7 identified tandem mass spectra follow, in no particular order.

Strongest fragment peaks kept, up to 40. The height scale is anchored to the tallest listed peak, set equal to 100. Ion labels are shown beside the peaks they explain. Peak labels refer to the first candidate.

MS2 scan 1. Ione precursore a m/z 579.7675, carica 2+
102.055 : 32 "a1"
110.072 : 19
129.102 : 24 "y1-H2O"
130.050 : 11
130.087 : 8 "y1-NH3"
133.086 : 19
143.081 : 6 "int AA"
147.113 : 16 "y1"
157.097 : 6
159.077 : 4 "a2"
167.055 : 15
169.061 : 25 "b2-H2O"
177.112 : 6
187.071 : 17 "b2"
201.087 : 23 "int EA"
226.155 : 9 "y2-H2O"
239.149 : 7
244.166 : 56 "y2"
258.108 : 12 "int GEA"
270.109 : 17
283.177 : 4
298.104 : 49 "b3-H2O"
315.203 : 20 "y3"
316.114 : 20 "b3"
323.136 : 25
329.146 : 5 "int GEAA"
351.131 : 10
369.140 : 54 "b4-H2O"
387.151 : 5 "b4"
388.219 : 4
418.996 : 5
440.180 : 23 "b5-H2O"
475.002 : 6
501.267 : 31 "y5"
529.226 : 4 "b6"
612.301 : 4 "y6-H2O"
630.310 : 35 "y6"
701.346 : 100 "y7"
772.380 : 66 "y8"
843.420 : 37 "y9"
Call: EGEAAAEGEAPK
Confidence: secure, 99%

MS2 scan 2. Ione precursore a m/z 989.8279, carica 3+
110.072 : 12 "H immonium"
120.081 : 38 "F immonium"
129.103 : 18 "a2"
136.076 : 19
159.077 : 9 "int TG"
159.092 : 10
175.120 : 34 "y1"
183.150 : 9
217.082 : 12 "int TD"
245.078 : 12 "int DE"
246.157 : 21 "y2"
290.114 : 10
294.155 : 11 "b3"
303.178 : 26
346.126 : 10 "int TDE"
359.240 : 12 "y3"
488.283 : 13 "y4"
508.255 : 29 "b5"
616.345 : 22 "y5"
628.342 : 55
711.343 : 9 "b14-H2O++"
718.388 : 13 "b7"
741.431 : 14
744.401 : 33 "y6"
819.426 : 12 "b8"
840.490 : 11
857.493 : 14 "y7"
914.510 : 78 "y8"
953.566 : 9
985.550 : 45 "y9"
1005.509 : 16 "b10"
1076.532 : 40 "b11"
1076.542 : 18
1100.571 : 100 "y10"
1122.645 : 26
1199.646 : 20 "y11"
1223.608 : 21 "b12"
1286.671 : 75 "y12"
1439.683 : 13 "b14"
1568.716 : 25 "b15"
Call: VGHVDPLTGEAFTDEISVDAGLQQEIAR
Confidence: secure, 99%

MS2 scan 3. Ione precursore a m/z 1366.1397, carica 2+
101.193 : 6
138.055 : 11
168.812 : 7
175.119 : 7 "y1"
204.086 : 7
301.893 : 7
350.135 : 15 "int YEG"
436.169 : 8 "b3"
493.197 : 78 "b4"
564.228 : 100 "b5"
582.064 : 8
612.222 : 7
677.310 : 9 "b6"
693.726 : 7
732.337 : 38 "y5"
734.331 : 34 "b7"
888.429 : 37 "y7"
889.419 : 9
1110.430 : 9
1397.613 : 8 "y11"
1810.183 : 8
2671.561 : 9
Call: [+42.0106]-TYEGAIGIDLGTTYSC[+57.0215]VGVWQNER
Confidence: probable, 90%

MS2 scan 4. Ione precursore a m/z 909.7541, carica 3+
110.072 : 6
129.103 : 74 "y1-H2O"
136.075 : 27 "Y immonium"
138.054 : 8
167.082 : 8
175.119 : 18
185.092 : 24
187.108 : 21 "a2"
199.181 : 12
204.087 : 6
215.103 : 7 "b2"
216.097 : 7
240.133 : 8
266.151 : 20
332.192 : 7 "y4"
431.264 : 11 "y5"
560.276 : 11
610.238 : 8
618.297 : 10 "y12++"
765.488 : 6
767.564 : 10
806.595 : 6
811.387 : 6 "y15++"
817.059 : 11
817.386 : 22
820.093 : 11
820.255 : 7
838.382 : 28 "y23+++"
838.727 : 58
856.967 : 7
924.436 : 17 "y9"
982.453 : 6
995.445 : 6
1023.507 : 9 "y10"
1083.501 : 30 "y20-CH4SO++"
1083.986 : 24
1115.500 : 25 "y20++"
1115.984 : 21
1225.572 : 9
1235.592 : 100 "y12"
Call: VDPSVSM[+15.9949]M[+15.9949]QVEEKPDVTYNDVGGAK
Confidence: probable, 90%

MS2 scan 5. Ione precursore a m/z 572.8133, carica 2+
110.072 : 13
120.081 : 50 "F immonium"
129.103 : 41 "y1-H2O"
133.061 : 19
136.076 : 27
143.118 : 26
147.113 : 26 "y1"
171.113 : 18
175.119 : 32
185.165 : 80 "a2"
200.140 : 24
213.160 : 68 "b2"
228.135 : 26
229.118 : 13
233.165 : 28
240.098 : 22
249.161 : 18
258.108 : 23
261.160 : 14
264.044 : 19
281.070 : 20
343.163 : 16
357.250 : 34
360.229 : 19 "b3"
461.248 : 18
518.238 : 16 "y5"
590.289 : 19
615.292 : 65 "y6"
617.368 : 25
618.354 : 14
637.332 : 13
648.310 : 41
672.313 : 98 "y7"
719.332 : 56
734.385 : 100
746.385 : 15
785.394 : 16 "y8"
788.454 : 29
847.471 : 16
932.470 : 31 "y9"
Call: VIFLGPPGC[+57.0215]GK
Confidence: secure, 99%

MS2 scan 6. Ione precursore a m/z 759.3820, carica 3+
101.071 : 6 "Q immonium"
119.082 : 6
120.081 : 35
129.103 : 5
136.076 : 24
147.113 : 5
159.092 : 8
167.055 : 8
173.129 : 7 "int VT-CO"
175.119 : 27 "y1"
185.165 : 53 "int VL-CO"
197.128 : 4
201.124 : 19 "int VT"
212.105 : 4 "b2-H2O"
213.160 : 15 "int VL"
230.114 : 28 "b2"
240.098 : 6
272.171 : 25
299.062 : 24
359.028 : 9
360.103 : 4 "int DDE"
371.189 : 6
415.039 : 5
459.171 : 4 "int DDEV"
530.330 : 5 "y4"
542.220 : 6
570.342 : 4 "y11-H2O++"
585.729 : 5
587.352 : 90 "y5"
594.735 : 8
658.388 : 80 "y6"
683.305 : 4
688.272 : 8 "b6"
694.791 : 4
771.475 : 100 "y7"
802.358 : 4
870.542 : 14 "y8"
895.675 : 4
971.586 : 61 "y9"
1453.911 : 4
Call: TQDDEVGDGTTSVTVLAGELLR
Confidence: probable, 90%

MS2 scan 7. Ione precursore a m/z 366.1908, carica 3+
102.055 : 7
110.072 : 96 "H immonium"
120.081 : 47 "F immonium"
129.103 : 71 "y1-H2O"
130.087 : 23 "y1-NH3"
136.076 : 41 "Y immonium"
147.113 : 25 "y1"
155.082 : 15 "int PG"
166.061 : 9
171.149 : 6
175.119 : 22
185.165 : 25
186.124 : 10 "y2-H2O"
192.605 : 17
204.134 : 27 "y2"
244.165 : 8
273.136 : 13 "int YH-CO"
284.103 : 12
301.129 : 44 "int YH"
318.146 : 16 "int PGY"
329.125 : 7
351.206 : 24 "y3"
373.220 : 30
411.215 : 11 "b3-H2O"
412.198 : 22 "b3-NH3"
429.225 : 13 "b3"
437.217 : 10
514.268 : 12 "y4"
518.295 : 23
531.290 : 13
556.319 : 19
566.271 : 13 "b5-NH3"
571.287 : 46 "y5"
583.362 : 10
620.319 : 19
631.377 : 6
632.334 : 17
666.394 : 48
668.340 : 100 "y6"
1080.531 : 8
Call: KYHPGYFGK
Confidence: secure, 99%

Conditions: The sample was prepared from Trypanosoma brucei. Proteolysis was carried out with trypsin. The mass spectrometer was Q Exactive. Fragment peaks have been charge-reduced to 1+ wherever their charge could be determined.